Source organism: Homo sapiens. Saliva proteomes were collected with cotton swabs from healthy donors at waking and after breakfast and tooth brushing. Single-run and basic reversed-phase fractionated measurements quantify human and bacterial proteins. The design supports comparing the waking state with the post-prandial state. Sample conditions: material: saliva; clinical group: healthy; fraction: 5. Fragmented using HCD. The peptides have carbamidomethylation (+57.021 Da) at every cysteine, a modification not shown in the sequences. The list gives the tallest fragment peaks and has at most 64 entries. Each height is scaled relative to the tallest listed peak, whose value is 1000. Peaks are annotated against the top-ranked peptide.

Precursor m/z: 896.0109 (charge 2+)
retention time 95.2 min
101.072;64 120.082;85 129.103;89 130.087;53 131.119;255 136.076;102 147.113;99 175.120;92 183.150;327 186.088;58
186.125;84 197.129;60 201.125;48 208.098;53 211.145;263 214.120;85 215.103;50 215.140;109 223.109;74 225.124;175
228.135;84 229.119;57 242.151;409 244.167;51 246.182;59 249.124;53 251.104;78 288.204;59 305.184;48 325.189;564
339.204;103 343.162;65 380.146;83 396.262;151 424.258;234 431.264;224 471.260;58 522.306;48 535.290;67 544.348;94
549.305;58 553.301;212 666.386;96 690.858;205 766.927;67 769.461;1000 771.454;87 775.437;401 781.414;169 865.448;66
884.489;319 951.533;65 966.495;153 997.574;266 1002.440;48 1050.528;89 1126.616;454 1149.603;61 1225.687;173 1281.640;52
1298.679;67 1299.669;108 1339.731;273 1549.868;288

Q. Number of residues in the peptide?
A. It contains 16 residues.

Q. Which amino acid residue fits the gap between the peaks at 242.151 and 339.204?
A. A residue mass of 97.053, that of proline (P), matches the observed gap of 97.053.

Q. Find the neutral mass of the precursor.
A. 1790.007 Da; that is (m/z − 1.00728) times 2.

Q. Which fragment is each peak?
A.
101.07  imm. Q
129.10  y1-H2O
130.09  y1-NH3
147.11  y1
183.15  PL-CO internal
186.09  GQ internal
186.13  NV-CO internal
201.13  VE-CO internal
211.15  PL internal
214.12  NV internal
225.12  b2-NH3
228.14  LN internal
229.12  VE internal
242.15  b2
246.18  y2
325.19  PLN internal
339.20  b3
343.16  NVE internal
424.26  PLNV internal
431.26  y4
544.35  y5
549.31  b5-NH3
553.30  PLNVE internal
666.39  PLNVEI internal
766.93  y14-NH3^2
769.46  y7
775.44  y14^2
884.49  y8
997.57  y9
1126.62  y10
1225.69  y11
1339.73  y12
1549.87  y14

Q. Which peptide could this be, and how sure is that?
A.
  LQPLNVEIDPQIGQVK, very high

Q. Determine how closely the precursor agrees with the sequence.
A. From the calculated m/z, 896.0042, an error of +7.5 ppm follows.